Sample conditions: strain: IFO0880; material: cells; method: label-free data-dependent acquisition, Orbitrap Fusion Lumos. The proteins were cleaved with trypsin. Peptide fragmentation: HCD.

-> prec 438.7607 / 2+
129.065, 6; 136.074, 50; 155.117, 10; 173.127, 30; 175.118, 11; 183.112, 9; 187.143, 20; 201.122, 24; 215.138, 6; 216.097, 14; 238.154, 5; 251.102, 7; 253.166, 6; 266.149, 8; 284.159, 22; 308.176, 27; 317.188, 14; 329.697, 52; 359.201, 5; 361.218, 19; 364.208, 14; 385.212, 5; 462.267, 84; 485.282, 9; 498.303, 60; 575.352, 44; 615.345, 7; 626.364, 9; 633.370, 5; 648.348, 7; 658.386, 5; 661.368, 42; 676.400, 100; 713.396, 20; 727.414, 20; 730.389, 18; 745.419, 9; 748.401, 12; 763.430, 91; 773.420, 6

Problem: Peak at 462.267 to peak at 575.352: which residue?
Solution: They sit 113.085 apart, and that matches leucine or isoleucine (L/I) (residue mass 113.084).

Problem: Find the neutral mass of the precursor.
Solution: The expression (m/z − 1.00728) × 2 evaluates to 875.507 Da.

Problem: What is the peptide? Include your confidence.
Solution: LSTLTSVR [very high]

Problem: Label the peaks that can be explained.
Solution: y1 at 175.118; y3 at 361.218; y4 at 462.267; y5 at 575.352; y6 at 676.400; y7 at 763.430; b2 at 201.122; y6-18 at 658.386; y6-18^2 at 329.697; y7-18 at 745.419; b2-18 at 183.112; b3-18 at 284.159; a2 at 173.127; int TL-28 at 187.143; int TL at 215.138

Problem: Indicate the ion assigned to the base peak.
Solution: Ion: y6. m/z: 676.400. Corresponds to the last 6 residues (TLTSVR), charge 1+.